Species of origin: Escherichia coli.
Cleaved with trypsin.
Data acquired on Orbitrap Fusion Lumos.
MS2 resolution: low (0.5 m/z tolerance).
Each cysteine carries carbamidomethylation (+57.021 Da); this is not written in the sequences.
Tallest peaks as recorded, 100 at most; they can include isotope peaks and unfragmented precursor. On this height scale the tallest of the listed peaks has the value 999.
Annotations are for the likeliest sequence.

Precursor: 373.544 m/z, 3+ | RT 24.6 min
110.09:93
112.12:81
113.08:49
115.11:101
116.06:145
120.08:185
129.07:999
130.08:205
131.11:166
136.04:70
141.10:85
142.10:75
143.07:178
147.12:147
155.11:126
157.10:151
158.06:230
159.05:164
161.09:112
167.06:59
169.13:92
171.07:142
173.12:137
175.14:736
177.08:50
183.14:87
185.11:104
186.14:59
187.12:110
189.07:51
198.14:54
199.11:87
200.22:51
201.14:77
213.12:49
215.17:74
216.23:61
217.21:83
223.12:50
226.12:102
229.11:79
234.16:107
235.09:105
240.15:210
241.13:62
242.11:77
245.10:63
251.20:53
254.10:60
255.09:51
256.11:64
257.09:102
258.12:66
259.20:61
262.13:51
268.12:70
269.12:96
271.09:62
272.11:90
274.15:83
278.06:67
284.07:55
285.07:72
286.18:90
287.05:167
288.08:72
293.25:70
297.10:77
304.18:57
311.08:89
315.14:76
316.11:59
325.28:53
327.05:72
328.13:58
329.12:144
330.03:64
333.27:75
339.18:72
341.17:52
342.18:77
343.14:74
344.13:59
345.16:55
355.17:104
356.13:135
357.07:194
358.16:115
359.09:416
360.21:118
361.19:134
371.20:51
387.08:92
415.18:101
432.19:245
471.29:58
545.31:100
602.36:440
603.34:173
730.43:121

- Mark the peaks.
  175.14 [y1+], 274.15 [y2+], 361.19 [y3+], 432.19 [y4+], 545.31 [y5+], 602.36 [y6+], 730.43 [y7+], 189.07 [b2+], 157.10 [y1-H2O+], 158.06 [y1-NH3+], 256.11 [y2-H2O+], 257.09 [y2-NH3+], 415.18 [y4-NH3+], 171.07 [b2-H2O+], 242.11 [b3-H2O+], 161.09 [a2+], 603.34 [y6+ 13C]

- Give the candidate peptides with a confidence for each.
  1. TSAEKGIASVR (confidence 99%)

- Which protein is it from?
  UPF0339 protein YegP (yegP, P76402), residues 37 to 47.